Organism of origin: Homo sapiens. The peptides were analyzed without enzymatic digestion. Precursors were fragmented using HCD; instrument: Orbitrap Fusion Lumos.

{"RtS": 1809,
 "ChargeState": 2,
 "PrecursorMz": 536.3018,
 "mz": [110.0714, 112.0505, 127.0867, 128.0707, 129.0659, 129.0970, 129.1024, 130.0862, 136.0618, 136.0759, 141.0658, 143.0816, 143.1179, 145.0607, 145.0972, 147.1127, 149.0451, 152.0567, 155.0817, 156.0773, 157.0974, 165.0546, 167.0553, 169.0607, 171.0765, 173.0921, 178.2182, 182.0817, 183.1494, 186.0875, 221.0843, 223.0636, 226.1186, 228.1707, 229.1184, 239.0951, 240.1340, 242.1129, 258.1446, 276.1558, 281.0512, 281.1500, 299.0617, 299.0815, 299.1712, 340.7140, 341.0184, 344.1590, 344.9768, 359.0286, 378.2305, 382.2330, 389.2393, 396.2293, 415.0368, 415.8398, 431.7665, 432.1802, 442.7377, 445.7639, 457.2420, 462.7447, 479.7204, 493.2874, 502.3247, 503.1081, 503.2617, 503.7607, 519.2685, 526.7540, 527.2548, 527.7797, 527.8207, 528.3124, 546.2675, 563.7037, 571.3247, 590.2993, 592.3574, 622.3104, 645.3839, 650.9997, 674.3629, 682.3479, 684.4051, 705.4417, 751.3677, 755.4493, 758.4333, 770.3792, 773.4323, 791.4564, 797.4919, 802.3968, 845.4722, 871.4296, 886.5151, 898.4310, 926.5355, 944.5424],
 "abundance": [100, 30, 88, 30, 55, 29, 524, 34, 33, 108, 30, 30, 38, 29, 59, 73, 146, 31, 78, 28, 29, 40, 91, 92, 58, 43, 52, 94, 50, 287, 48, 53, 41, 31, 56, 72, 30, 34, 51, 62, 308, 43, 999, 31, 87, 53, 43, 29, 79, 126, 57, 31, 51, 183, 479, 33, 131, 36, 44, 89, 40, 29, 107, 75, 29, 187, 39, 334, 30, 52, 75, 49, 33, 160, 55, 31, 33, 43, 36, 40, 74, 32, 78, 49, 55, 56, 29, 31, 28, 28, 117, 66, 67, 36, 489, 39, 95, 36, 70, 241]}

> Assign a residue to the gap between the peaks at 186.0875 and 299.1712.
Taking the difference yields 113.0837, in agreement with leucine or isoleucine (L/I), residue mass 113.0841.

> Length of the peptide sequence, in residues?
Length: 9 residues.

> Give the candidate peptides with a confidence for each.
GQIVKHQVY
Match probability: 0.99

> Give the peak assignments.
110.0714 -> immonium H; 136.0759 -> immonium Y; 169.0607 -> b2-NH3; 182.0817 -> y1; 186.0875 -> b2; 281.1500 -> y2; 299.1712 -> b3; 396.2293 -> b7²⁺; 445.7639 -> b8²⁺; 546.2675 -> y4; 645.3839 -> b6-H2O; 674.3629 -> y5; 773.4323 -> y6; 791.4564 -> b7; 886.5151 -> y7

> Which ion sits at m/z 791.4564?
At m/z 791.4564: b7, corresponding to the first 7 residues (GQIVKHQ), charge 1+.

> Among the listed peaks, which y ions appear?
y1, y2, y4, y5, y6 and y7.

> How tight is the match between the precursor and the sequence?
The m/z calculates to 536.3009, so the error is +1.6 ppm.

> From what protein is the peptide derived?
Bridge-like lipid transfer protein family member 1 (BLTP1, Q2LD37), residues 3218 to 3226.